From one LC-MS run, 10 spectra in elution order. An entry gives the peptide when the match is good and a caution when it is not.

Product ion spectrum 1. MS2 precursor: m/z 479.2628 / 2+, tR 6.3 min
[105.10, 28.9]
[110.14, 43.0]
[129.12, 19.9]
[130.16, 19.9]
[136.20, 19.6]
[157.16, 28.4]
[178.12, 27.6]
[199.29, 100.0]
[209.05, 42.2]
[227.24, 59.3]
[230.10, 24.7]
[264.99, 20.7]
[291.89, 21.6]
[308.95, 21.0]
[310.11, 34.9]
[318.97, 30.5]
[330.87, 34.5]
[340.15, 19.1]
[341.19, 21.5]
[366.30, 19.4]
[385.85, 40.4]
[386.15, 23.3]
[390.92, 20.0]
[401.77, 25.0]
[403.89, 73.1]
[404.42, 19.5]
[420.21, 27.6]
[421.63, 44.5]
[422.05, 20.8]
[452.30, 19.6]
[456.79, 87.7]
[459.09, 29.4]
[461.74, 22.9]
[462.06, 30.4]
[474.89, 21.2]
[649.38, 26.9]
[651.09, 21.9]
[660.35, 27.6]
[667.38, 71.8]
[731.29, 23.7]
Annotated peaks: 422.05 (y3 +QM(+15.99)K); 660.35 (y5 +HT); 330.87 (y5 2+); 731.29 (y6 +A); 366.30 (y6 2+); 227.24 (b2 +II); 129.12 (y1-H2O); 130.16 (y1-NH3); 199.29 (a2); 110.14 (immonium H)
Possible peptides:
* IIAHTQM(+15.99)K (very weak)

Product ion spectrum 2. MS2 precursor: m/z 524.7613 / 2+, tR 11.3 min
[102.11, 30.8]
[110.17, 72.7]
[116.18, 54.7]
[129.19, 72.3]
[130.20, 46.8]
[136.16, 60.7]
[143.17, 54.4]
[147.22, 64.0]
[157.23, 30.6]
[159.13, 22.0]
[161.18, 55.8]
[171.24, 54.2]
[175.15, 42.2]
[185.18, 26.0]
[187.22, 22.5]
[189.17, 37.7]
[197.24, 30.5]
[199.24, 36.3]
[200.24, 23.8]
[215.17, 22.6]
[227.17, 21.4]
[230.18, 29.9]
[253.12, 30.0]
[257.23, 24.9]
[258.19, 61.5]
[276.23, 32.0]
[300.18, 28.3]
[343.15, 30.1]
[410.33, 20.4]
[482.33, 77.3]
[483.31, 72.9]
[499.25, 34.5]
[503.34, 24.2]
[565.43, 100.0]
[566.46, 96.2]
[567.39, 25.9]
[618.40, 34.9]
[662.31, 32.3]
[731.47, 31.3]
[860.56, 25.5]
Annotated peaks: 147.22 (y1 +K); 276.23 (y2 +E); 503.34 (y4 +NI); 618.40 (y5 +D); 731.47 (y6 +I); 860.56 (y7 +E); 189.17 (b2 +ST); 129.19 (y1-H2O); 171.24 (b2-H2O); 300.18 (b3-H2O); 161.18 (a2)
Possible peptides:
* STEIDNIEK (very strong)

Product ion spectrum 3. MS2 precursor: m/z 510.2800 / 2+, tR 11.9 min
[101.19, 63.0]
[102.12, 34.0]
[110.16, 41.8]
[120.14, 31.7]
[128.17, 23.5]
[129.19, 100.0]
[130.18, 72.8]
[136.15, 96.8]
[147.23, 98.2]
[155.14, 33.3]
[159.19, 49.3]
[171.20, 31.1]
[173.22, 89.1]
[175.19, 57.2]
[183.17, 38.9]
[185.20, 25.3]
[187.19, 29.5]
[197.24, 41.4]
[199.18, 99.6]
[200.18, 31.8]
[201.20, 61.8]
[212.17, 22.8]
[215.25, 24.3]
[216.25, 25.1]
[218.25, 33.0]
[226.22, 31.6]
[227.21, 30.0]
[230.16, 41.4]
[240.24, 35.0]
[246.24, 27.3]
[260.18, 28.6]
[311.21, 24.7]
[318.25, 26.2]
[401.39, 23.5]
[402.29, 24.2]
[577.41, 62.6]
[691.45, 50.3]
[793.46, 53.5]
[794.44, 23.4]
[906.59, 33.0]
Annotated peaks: 147.23 (y1 +K); 246.24 (y2 +V); 402.29 (y4 +GV); 691.45 (y7 +SMA); 201.20 (b2 +VT); 129.19 (y1-H2O); 401.39 (y8-H2O 2+); 183.17 (b2-H2O); 311.21 (b3-H2O); 173.22 (a2)
Possible peptides:
* VTQSMAGVVK (strong)

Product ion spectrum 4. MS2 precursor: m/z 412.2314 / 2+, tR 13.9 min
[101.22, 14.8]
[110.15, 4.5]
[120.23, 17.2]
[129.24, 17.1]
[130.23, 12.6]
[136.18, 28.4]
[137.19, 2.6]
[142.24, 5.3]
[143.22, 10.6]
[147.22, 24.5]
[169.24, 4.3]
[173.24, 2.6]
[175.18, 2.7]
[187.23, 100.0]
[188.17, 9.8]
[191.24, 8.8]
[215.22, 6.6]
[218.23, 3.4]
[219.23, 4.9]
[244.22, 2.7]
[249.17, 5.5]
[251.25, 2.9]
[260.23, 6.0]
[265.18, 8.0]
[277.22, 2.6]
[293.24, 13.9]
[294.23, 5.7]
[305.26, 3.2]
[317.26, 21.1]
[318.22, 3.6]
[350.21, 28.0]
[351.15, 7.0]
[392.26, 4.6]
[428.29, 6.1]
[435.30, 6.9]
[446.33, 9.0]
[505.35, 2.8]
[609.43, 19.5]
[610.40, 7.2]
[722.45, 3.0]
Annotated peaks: 147.22 (y1 +K); 260.23 (y2 +L); 317.26 (y3 +G); 446.33 (y4 +E); 609.43 (y5 +Y); 305.26 (y5 2+); 722.45 (y6 +L); 215.22 (b2 +TL); 129.24 (y1-H2O); 428.29 (y4-H2O); 187.23 (a2); 350.21 (a3); 136.18 (immonium Y); 610.40 (y5 iso1)
Possible peptides:
* TLYEGLK (strong)

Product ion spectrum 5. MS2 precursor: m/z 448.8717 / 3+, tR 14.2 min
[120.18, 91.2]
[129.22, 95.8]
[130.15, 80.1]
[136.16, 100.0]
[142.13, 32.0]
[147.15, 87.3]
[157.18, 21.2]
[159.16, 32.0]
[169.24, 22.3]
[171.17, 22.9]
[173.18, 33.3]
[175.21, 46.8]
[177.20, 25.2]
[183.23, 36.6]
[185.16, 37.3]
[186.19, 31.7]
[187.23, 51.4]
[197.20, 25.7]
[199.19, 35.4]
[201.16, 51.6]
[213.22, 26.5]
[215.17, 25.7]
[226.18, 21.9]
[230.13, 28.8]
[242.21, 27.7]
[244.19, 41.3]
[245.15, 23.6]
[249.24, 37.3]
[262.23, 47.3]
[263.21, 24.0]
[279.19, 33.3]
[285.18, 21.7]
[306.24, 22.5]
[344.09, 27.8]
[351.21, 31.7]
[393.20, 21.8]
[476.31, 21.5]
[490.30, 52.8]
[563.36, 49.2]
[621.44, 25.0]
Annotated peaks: 147.15 (y1 +K); 262.23 (y2 +D); 393.20 (y3 +M); 490.30 (y4 +P); 351.21 (b3 +NVH); 129.22 (y1-H2O); 197.20 (b2-NH3 or y3 2+); 120.18 (immonium F)
Possible peptides:
* NVHFNENPMDK (strong)

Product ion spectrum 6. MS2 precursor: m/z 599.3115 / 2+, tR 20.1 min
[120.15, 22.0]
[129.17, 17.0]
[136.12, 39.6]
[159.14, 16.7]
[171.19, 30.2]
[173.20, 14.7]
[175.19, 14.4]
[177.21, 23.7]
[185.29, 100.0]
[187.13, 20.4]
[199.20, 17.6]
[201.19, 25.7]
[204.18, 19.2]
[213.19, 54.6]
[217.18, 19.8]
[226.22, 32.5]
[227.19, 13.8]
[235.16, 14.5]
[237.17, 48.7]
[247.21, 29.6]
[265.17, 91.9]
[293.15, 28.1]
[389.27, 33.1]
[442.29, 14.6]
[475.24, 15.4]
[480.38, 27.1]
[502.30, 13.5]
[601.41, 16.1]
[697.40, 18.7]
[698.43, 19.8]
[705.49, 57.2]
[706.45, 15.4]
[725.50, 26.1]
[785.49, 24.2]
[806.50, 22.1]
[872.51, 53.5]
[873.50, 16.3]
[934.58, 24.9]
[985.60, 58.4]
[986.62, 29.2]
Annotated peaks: 204.18 (y2 +GK); 480.38 (y4 +YL); 705.49 (y6 +PQ); 806.50 (y7 +T); 293.15 (b2 +EY); 129.17 (y1-H2O); 187.13 (y2-NH3); 475.24 (b4-H2O); 265.17 (a2); 136.12 (immonium Y); 706.45 (y6 iso1)
Possible peptides:
* EYVTPQYLGK (strong)

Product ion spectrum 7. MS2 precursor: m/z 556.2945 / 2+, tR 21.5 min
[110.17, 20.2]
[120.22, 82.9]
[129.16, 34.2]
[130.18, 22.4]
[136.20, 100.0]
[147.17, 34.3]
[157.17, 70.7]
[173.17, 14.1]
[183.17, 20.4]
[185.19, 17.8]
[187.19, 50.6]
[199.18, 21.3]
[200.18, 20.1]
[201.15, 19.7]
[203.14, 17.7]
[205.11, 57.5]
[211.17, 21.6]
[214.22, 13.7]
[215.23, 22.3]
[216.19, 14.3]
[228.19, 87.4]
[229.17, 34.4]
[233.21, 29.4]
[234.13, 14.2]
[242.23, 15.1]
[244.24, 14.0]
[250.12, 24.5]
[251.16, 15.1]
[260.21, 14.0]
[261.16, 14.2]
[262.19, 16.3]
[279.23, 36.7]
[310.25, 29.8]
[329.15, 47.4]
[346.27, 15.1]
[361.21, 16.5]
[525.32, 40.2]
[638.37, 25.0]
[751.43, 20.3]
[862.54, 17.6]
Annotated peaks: 147.17 (y1 +K); 310.25 (y2 +Y); 525.32 (y4 +SQ); 638.37 (y5 +I); 751.43 (y6 +L); 233.21 (b2 +TM); 361.21 (b3 +Q); 129.16 (y1-H2O); 862.54 (y7-NH3); 215.23 (b2-H2O); 205.11 (a2); 136.20 (immonium Y)
Possible peptides:
* TMQLISQYK (strong)

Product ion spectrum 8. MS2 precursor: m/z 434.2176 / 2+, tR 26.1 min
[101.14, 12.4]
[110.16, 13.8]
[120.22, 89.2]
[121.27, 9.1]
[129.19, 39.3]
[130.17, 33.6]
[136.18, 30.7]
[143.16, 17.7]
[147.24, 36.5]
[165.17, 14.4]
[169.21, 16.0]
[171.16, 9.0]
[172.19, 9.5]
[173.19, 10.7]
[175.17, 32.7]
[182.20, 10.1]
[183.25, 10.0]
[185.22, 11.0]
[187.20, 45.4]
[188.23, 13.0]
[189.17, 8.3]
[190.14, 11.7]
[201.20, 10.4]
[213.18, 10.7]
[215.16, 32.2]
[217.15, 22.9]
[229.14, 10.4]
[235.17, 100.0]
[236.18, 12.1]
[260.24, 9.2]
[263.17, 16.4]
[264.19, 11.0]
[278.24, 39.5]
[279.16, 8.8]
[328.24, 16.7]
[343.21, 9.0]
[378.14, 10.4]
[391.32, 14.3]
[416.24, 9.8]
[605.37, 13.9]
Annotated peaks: 147.24 (y1 +K); 278.24 (y2 +M); 391.32 (y3 +I); 605.37 (y5 +DV); 263.17 (b2 +DF); 378.14 (b3 +D); 129.19 (y1-H2O); 260.24 (y2-H2O); 235.17 (a2); 120.22 (immonium F)
Possible peptides:
* DFDVIMK (strong)

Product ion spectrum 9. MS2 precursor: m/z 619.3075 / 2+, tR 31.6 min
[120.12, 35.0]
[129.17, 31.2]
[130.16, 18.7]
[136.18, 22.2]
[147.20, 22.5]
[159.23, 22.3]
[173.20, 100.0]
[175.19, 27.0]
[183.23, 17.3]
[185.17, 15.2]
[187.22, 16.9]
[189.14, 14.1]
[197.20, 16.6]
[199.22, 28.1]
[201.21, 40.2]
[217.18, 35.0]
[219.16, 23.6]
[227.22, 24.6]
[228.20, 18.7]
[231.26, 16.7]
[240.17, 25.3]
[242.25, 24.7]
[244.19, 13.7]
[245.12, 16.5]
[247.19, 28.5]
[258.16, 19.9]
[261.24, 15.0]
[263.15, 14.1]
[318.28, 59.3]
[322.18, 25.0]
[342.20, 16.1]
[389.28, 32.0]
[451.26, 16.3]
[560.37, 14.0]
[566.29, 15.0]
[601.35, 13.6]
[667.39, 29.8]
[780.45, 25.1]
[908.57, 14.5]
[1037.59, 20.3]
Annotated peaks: 175.19 (y1 +R); 322.18 (y2 +F); 451.26 (y3 +E); 566.29 (y4 +D); 667.39 (y5 +T); 780.45 (y6 +I); 908.57 (y7 +Q); 1037.59 (y8 +E); 201.21 (b2 +SI); 183.23 (b2-H2O); 173.20 (a2); 120.12 (immonium F)
Possible peptides:
* SIEQITDEFR (very strong)

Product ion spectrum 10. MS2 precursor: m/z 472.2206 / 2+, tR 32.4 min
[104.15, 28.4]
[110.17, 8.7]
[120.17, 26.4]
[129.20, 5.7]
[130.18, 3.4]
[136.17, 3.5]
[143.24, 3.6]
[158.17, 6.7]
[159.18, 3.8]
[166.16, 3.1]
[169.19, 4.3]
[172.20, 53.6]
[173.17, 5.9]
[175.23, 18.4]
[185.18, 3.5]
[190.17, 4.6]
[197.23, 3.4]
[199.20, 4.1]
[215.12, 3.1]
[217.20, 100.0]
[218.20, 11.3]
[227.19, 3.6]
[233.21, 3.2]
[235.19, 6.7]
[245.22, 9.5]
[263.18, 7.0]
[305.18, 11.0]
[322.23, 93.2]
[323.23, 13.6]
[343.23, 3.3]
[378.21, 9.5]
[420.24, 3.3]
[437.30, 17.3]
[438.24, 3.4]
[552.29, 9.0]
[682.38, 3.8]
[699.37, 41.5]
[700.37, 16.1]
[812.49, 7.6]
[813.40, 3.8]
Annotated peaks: 175.23 (y1 +R); 322.23 (y2 +F); 437.30 (y3 +D); 552.29 (y4 +D); 699.37 (y5 +F); 812.49 (y6 +I); 245.22 (b2 +MI); 158.17 (y1-NH3); 305.18 (y2-NH3); 420.24 (y3-NH3); 682.38 (y5-NH3); 227.19 (b2-H2O); 217.20 (a2); 120.17 (immonium F); 438.24 (y3 iso1); 700.37 (y5 iso1); 813.40 (y6 iso1)
Possible peptides:
* MIFDDFR (very strong)

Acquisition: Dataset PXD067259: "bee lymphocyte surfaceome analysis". The sample under study is from Apis mellifera. Conditions of this sample: material: hemocytes; extract: cell-surface tryptic shaving peptides. Protease: trypsin. Acquired on Orbitrap Exploris 240 with HCD. Fragment tolerance: 0.5 m/z.